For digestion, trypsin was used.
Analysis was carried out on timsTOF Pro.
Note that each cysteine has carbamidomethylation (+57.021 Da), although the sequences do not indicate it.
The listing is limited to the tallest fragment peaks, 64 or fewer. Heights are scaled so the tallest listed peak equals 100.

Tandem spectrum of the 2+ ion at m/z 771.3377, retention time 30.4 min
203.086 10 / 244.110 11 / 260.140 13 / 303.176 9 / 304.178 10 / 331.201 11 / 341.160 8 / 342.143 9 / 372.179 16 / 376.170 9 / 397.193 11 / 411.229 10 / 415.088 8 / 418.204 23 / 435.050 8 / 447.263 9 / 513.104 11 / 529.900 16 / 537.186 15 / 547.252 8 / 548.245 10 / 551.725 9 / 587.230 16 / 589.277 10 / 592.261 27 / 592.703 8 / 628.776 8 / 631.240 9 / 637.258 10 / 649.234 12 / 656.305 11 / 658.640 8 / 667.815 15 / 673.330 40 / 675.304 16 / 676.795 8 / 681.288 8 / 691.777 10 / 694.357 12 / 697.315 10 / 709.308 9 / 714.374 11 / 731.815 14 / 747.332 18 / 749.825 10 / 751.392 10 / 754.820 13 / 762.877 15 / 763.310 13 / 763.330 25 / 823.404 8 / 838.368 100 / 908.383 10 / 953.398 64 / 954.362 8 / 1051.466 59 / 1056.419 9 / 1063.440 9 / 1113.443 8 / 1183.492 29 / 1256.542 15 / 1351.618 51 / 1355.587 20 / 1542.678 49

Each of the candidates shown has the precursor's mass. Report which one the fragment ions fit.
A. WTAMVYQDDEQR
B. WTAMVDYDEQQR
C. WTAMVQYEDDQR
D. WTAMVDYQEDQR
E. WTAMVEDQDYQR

D (WTAMVDYQEDQR). A count of matched b and y ions gives 7 for A, 8 for B, 7 for C, 10 for D and 6 for E.

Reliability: 99%
Fragment matches:
y2	303.176
y3	418.204
y4	547.252
y5	675.304
y6	838.368
y7	953.398
y9	1183.492
y9++	592.261
y11	1355.587
b5	589.277
b3-H2O	341.160
a2	260.140